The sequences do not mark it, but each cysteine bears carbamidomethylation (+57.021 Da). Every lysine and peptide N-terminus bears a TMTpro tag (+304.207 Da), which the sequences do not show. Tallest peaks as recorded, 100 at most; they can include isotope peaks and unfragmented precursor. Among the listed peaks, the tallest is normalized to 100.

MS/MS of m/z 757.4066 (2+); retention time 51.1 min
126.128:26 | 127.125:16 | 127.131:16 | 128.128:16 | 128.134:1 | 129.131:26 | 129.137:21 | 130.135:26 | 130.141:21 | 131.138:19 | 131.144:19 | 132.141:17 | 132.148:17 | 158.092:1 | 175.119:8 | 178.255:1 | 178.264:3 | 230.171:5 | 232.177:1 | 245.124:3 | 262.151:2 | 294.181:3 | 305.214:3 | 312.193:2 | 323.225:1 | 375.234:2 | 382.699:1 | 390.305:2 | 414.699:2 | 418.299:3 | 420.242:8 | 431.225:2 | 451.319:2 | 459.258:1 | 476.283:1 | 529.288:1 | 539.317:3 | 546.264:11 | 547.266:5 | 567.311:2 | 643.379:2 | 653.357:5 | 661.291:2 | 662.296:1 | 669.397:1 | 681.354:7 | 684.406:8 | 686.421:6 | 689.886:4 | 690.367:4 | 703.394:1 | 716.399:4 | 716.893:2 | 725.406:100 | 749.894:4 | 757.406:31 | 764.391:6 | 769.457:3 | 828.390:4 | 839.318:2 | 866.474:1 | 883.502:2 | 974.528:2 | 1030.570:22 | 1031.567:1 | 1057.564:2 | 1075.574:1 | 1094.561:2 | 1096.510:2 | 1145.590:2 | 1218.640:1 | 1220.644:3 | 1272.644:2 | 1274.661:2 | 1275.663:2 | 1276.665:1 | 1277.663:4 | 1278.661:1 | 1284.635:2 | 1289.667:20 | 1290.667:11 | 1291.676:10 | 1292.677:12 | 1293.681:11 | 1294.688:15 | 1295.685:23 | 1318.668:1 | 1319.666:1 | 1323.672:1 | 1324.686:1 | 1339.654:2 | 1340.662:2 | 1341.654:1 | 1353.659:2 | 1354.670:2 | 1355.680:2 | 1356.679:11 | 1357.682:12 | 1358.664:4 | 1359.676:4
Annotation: 175.119 -> y1; 262.151 -> y2; 375.234 -> y3; 476.283 -> y4; 686.421 -> y6; 1094.561 -> y9; 420.242 -> b1; 567.311 -> b2; 681.354 -> b3; 828.390 -> b4; 158.092 -> y1-NH3; 245.124 -> y2-NH3; 459.258 -> y4-NH3; 669.397 -> y6-NH3; 769.457 -> y7-CH4SO; 883.502 -> y8-CH4SO; 1030.570 -> y9-CH4SO; 764.391 -> b4-CH4SO; 974.528 -> b6-CH4SO; 1075.574 -> b7-CH4SO; 539.317 -> a2; 653.357 -> a3; 725.406 -> p-CH4SO++; 757.406 -> p++; 305.214 -> intact tag; 126.128 -> tag reporter; 127.125 -> tag reporter; 127.131 -> tag reporter; 128.128 -> tag reporter; 128.134 -> tag reporter; 129.131 -> tag reporter; 129.137 -> tag reporter; 130.135 -> tag reporter; 130.141 -> tag reporter; 131.138 -> tag reporter; 131.144 -> tag reporter; 132.141 -> tag reporter; 132.148 -> tag reporter; 1031.567 -> y9-CH4SO M+1
Rank 1: DFNM[+15.9949]PLTISR - fairly confident, 90%
PTMs: oxidation on M4
Calculated monoisotopic mass: 1512.7931 Da
Explained intensity: 65%
Backbone bonds with an ion: 8 of 9
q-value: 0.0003
Precursor neutral mass: 1512.799 Da

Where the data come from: The sample under study is from Mus musculus. Conditions of this sample: material: heart. Cleavage enzyme: trypsin. The measurements used Orbitrap Fusion Lumos as the mass spectrometer and HCD for fragmentation.